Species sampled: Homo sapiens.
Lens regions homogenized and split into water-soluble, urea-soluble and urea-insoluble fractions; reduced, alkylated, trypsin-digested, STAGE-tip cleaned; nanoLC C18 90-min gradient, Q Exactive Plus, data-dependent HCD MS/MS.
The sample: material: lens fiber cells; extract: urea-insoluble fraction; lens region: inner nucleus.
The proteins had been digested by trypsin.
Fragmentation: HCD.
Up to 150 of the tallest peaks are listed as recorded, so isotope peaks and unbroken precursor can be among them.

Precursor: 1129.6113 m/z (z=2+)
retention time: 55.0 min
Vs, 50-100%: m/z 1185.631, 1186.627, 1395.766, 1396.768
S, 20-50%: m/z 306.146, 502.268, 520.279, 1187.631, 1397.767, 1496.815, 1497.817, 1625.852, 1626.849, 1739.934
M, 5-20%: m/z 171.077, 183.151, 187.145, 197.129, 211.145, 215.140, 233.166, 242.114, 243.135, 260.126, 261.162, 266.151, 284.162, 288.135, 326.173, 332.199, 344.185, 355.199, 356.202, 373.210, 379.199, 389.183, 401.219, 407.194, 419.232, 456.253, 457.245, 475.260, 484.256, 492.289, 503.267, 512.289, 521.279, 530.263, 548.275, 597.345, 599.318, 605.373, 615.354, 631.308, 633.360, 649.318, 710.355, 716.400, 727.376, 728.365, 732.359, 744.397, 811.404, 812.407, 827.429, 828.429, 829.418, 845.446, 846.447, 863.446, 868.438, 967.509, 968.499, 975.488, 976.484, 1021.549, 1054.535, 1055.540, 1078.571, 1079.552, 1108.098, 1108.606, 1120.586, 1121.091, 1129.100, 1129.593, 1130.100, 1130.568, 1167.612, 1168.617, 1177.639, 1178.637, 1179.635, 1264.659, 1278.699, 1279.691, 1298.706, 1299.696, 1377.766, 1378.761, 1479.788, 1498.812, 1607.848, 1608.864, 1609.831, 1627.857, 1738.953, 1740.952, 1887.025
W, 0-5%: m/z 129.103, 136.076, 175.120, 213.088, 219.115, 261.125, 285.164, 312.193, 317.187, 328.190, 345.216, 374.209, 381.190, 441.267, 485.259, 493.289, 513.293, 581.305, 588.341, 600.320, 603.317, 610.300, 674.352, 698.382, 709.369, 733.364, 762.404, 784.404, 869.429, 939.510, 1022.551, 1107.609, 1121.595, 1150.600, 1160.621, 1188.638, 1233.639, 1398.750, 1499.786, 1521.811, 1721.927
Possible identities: {"LTSAFIETPIPLFTQSHGVSL": "99%"}
Formula: C105H164N24O31; Bond coverage: 13 of 20; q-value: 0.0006; From protein: Filensin (BFSP1, Q12934); Taxon: Homo sapiens; Neutral mass: 2257.208 Da; Specificity: one end was not made by the enzyme; Order not fixed by the main ion series: L1-T2, S3-A4, P11-L12, H17-L21
Explained peaks: 512.289 -> y5; 599.318 -> y6; 727.376 -> y7; 828.429 -> y8; 975.488 -> y9; 1185.631 -> y11; 1298.706 -> y12; 1395.766 -> y13; 698.382 -> y13^2; 1496.815 -> y14; 1625.852 -> y15; 1738.953 -> y16; 215.140 -> b2; 373.210 -> b4; 520.279 -> b5; 633.360 -> b6; 762.404 -> b7; 863.446 -> b8; 581.305 -> y6-H2O; 709.369 -> y7-H2O; 710.355 -> y7-NH3; 811.404 -> y8-NH3; 1167.612 -> y11-H2O; 1377.766 -> y13-H2O; 1378.761 -> y13-NH3; 1479.788 -> y14-NH3; 1607.848 -> y15-H2O; 1721.927 -> y16-NH3; 197.129 -> b2-H2O; 284.162 -> b3-H2O; 355.199 -> b4-H2O; 502.268 -> b5-H2O; 615.354 -> b6-H2O; 744.397 -> b7-H2O; 845.446 -> b8-H2O; 1055.540 -> b20-NH3^2; 187.145 -> a2; 345.216 -> a4; 1120.586 -> p-H2O^2; 183.151 -> int. PI-CO; 211.145 -> int. PI; 219.115 -> int. AF; 233.166 -> int. FI-CO; 242.114 -> int. TSA-H2O; 243.135 -> int. IE; 260.126 -> int. TSA; 261.162 -> int. FI; 288.135 -> int. SAF-H2O; 306.146 -> int. SAF; 312.193 -> int. TPI; 326.173 -> int. IET-H2O; 332.199 -> int. AFI; 344.185 -> int. IET; 381.190 -> int. SHGV; 407.194 -> int. TSAF; 419.232 -> int. SAFI; 674.352 -> int. PLFTQS; 285.164 -> b3-H2O isotope; 356.202 -> b4-H2O isotope; 503.267 -> b5-H2O isotope; 513.293 -> y5 isotope; 521.279 -> b5 isotope; 600.320 -> y6 isotope; 812.407 -> y8-NH3 isotope; 846.447 -> b8-H2O isotope; 976.484 -> y9 isotope; 1121.091 -> p-H2O^2 isotope; 1121.595 -> p-H2O^2 2nd isotope; 1168.617 -> y11-H2O isotope; 1186.627 -> y11 isotope; 1187.631 -> y11 2nd isotope; 1188.638 -> y11 3rd isotope; 1396.768 -> y13 isotope; 1397.767 -> y13 2nd isotope; 1497.817 -> y14 isotope; 1498.812 -> y14 2nd isotope; 1608.864 -> y15-H2O isotope; 1626.849 -> y15 isotope; 1627.857 -> y15 2nd isotope